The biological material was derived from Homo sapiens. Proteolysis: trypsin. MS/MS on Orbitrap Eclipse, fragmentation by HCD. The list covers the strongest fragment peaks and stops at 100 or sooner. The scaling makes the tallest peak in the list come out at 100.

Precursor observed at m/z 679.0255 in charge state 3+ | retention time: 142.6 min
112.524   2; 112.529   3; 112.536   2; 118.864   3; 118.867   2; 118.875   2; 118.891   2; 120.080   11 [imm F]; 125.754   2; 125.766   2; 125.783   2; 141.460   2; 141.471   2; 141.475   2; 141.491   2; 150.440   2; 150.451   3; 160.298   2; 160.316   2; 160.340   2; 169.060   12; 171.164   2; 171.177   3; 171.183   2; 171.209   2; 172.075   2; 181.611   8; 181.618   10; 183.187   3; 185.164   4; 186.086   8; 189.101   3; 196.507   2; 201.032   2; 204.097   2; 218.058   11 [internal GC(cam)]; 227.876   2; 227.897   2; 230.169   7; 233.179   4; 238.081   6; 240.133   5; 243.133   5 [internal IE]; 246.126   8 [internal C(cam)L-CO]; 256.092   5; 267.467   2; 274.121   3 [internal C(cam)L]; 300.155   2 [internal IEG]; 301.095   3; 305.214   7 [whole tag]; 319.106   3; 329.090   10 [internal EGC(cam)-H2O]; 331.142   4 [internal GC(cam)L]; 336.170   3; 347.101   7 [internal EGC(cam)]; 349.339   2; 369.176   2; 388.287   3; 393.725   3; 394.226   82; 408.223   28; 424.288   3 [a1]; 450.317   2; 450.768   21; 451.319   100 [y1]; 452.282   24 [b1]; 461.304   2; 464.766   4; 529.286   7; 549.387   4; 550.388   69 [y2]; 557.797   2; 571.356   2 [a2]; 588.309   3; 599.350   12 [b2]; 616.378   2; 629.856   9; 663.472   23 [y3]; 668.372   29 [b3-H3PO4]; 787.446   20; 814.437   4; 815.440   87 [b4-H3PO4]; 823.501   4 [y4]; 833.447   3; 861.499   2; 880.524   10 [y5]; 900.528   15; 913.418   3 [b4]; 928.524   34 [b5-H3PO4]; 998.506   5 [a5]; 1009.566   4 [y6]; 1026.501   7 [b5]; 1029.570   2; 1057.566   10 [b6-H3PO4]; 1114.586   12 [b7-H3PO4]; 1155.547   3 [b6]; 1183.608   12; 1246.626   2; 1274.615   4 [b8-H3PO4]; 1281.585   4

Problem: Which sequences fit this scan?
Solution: (tmtpro)-FFS(ph)FIEGC(cam)LVK(tmtpro)
How sure: almost certain